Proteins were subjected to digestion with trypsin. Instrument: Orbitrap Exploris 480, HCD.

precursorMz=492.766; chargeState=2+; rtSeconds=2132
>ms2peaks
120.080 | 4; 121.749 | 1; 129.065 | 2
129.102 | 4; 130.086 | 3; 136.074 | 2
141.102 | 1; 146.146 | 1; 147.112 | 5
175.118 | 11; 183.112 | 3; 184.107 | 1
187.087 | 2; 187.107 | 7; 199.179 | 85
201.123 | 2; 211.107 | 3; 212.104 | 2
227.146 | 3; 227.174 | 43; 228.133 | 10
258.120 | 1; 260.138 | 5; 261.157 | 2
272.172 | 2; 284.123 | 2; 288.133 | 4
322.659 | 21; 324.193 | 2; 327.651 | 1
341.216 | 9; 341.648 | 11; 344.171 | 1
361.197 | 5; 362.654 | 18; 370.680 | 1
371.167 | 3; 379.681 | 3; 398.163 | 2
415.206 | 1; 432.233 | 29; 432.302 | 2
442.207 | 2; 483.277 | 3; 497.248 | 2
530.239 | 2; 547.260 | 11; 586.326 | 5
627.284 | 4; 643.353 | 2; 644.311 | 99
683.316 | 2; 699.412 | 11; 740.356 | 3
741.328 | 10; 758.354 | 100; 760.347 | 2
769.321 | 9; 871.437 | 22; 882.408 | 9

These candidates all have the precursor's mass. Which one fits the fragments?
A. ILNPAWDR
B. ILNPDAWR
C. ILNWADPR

The answer is ILNPDAWR, option B.

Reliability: 99%
What each peak is:
175.118  y1
199.179  a2
227.174  b2
228.133  internal LN
258.120  internal AW
284.123  internal PDA
322.659  y5++
324.193  b3-NH3
341.216  b3
344.171  y2-NH3
361.197  y2
371.167  y6-NH3++
379.681  y6++
398.163  internal NPDA
415.206  y3-NH3
432.233  y3
547.260  y4
627.284  y5-NH3
644.311  y5
741.328  y6-NH3
758.354  y6
871.437  y7